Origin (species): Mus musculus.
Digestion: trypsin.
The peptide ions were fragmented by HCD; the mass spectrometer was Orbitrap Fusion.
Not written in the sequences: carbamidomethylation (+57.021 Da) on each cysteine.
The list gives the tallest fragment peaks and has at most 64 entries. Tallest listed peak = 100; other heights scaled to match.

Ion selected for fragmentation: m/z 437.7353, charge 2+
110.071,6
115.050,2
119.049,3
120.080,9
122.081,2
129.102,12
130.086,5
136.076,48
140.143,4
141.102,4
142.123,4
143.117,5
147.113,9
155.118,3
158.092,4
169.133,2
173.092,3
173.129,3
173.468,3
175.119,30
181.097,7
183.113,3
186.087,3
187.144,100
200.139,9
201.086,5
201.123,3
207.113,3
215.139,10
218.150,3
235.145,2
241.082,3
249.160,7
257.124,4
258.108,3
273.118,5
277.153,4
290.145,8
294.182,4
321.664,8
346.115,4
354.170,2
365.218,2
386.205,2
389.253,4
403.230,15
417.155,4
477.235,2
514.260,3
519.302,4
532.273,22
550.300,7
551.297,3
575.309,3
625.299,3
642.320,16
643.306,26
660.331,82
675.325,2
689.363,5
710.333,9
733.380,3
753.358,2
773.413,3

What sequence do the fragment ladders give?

Taking the precursor at m/z 437.7353 with its charge of 2+, we get a neutral mass of 873.456 Da.

The y-ion series, read from the C-terminus, with a start of 19.018 (water plus a proton):
y1 175.119: +156.101 = R
y2 290.145: +115.026 = D
y3 403.230: +113.085 = L/I
y4 532.273: +129.043 = E
y5 660.331: +128.058 = Q
y6 773.413: +113.082 = L/I
From the last y ion to the intact peptide (MH+): 101.05 = T

matched_peptide = TIQELDR; calculated_mass = 873.456 Da. The ladders do not distinguish L from I.

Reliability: firm, 99%
Ion assignments:
| m/z | ion |
|---|---|
| 158.092 | y(1)-NH3 |
| 175.119 | y(1) |
| 187.144 | a(2) |
| 215.139 | b(2) |
| 258.108 | QE internal |
| 273.118 | y(2)-NH3 |
| 290.145 | y(2) |
| 321.664 | y(5)-H2O++ |
| 386.205 | y(3)-NH3 |
| 403.230 | y(3) |
| 514.260 | y(4)-H2O |
| 532.273 | y(4) |
| 642.320 | y(5)-H2O |
| 643.306 | y(5)-NH3 |
| 660.331 | y(5) |
| 773.413 | y(6) |